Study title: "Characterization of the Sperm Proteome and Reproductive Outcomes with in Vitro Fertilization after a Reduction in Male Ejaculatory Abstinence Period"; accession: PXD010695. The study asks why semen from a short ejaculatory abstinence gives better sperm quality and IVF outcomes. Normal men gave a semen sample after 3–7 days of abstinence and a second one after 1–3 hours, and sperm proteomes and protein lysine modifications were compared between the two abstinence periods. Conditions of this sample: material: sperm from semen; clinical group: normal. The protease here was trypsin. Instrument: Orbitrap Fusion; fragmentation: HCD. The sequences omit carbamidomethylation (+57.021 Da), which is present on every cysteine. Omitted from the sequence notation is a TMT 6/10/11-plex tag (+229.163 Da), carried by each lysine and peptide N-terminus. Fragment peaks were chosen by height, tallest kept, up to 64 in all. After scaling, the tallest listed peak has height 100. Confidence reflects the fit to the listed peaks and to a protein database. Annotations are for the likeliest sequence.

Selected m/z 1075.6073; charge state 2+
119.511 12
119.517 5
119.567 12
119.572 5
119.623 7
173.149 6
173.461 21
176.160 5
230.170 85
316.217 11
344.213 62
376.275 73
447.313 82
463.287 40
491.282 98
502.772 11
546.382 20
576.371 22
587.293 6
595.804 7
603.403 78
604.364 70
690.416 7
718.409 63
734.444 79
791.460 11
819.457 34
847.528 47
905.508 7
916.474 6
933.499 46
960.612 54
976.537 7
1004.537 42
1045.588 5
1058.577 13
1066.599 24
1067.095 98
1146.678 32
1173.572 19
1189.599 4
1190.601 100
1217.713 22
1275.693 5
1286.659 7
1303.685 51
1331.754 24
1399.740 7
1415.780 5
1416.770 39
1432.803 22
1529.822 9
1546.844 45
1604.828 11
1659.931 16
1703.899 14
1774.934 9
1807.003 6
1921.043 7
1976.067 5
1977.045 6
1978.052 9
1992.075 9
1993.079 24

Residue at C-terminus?
Lysine, symbol K.

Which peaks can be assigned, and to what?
{"1190.601": "b9+", "1067.095": "precursor-NH3++", "491.282": "b2+", "230.170": "tag ion", "447.313": "y2+", "734.444": "y5+", "603.403": "y4+", "376.275": "y1+", "604.364": "b3+", "718.409": "b4+", "344.213": "b1+", "960.612": "y7+", "1303.685": "b10+", "847.528": "y6+", "933.499": "b6+", "1546.844": "y13+", "1004.537": "b7+", "463.287": "a2+", "1416.770": "b11+", "819.457": "b5+", "1146.678": "y9+", "1331.754": "y11+", "1066.599": "precursor-H2O++", "1217.713": "y10+", "576.371": "a3+", "1432.803": "y12+", "546.382": "y3+", "1173.572": "b9-NH3+", "1659.931": "y14+", "1703.899": "b14+", "1604.828": "b13+", "316.217": "a1+", "791.460": "a5+", "1774.934": "b15+", "905.508": "a6+", "1286.659": "b10-NH3+", "976.537": "a7+", "690.416": "a4+", "1399.740": "b11-NH3+", "1807.003": "y15+", "916.474": "b6-NH3+", "1275.693": "a10+", "1415.780": "y12-NH3+"}

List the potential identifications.
- NFINTNAADIIMGVAK | 99%

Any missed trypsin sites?
No.

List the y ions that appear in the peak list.
y1, y2, y3, y4, y5, y6, y7, y9, y10, y11, y12, y13, y14 and y15.

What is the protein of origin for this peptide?
Enkurin (ENKUR, Q8TC29), residues 104 to 119.